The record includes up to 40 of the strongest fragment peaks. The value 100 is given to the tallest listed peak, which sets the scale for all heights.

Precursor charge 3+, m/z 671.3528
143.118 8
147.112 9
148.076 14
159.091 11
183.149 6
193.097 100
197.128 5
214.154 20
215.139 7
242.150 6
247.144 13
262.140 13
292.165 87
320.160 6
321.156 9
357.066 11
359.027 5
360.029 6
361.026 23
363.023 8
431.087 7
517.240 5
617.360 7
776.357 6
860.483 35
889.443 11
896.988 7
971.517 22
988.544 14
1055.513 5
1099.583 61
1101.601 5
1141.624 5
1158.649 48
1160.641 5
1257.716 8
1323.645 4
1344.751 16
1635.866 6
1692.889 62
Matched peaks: 147.112 y(1)+ +K; 262.140 y(2)+ +D; 617.360 y(5)+ +NKI; 860.483 y(8)+ +GSV; 988.544 y(9)+ +Q; 1158.649 y(11)+ +GL; 1257.716 y(12)+ +V; 1344.751 y(13)+ +S; 1635.866 y(16)+ +SGF; 1692.889 y(17)+ +G; 320.160 b(2)+ +(cam)-YV; 971.517 y(9)-NH3+; 1141.624 y(11)-NH3+; 193.097 a(1)+; 292.165 a(2)+; 214.154 LQ-CO internal; 242.150 LQ internal
Best match: (cam)-YVGSGFSVGLQGSVNKIDK
Posterior probability: 0.70

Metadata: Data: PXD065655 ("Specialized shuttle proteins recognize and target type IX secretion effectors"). The sample was taken from Flavobacterium johnsoniae. Recorded for this sample: strain: CJ1827 (streptomycin-resistant derivative of ATCC 17061); material: cell lysate; medium: Casitone Yeast Extract (CYE); extract: anti-GFP co-immunoprecipitation after DSSO cross-linking. The sample was digested using trypsin. Acquisition was done on Q Exactive Plus. Note that fragments of known charge are reported as if singly charged.